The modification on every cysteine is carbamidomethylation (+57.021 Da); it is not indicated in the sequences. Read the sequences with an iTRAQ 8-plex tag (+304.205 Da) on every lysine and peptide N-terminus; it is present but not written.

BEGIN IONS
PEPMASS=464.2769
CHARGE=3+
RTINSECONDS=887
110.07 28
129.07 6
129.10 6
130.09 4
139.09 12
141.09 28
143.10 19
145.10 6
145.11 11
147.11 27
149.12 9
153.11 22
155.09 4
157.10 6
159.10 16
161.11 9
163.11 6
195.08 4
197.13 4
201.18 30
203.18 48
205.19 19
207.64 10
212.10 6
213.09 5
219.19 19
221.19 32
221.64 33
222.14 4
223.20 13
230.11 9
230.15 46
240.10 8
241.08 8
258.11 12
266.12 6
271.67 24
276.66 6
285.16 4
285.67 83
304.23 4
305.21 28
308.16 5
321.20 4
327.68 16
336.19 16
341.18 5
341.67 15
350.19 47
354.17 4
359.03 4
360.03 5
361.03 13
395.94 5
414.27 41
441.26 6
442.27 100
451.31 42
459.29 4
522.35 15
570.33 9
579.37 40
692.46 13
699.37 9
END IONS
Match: HQELGAK
P(correct): 98%
Mods: only the fixed ones
Formula: C47[13C]14H103N17[15N]2O17
Monoisotopic mass: 1389.8190 Da
Share of listed intensity explained: 50%
Cleavages seen: 6 of 6
Measured neutral mass: 1389.809 Da
Residues the ladder does not order: none
What each peak is: 451.31 = y1+; 522.35 = y2+; 579.37 = y3+; 692.46 = y4+; 442.27 = b1+; 221.64 = b1++; 570.33 = b2+; 285.67 = b2++; 699.37 = b3+; 350.19 = b3++; 276.66 = b2-H2O++; 341.18 = b3-H2O++; 341.67 = b3-NH3++; 414.27 = a1+; 129.07 = internal GA; 230.11 = internal QE-CO; 240.10 = internal QE-H2O; 258.11 = internal QE; 110.07 = immonium H; 305.21 = cleaved tag

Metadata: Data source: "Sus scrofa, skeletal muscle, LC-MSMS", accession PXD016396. Species: Sus scrofa domesticus. Experimental condition: run type: fraction series; strain: Duroc x Landrace x Large White crossbred; material: longissimus dorsi skeletal muscle; multiplexed diets: control (1.31% lysine), lysine deficiency (0.83% lysine), lysine rescue, pooled reference; fraction: 8. Proteolysis: trypsin. Mass spectrometer Orbitrap Fusion, fragmentation HCD.